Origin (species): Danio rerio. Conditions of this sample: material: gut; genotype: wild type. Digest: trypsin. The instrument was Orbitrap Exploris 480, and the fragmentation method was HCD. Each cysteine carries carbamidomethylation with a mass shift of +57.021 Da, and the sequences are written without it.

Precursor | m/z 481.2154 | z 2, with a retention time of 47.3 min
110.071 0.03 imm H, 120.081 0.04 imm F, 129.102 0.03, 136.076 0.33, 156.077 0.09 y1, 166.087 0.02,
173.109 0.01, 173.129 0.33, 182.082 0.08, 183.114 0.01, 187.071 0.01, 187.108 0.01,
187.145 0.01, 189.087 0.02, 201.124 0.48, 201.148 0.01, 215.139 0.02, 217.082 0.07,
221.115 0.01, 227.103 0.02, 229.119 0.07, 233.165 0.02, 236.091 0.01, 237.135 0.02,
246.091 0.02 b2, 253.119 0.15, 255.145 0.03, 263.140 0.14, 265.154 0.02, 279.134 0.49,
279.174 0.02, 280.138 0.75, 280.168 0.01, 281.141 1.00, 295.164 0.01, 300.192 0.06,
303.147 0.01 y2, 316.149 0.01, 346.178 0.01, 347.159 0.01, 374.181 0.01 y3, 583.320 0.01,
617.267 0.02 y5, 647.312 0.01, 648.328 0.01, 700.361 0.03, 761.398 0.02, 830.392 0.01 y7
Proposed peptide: MNVDQAFH
Match confidence: 80%